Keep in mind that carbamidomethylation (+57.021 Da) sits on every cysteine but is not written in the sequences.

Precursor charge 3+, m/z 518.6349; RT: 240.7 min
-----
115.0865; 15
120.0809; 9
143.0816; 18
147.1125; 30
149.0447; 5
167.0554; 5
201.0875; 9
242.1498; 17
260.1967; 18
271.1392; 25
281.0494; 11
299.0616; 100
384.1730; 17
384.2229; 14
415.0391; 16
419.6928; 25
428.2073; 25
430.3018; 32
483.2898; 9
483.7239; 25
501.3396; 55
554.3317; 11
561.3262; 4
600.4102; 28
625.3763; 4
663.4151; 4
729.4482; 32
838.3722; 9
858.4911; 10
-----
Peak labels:
147.1125: y1
260.1967: y2
430.3018: y4
501.3396: y5
600.4102: y6
729.4482: y7
858.4911: y8
143.0816: b2
271.1392: b3
384.2229: b4
483.2898: b5
554.3317: b6
115.0865: a2
201.0875: internal AE
242.1498: internal QL
Proposed sequence: AAQLVAAAEEVAGLIK
Match confidence: near certain, 99%
Theoretical neutral mass: 1552.8825 Da; Precursor mass error: +0.3 ppm; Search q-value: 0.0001; Protein match: YicC family protein (PP_5295, Q88C88); Location: 113-128; Taxon: Pseudomonas putida; Neutral mass: 1552.883 Da; Residues the ladder does not order: G13-L14

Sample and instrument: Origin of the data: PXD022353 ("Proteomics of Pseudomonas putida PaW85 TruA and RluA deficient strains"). In terms of species, the sample is from Pseudomonas putida KT2440. Conditions of this sample: strain: PaW85 (KT2440 isogenic); material: whole cells; genotype: truA deletion; medium: M9 glucose + casamino acids; time: mid-log phase. The digesting enzyme was trypsin. Measured on LTQ Orbitrap XL.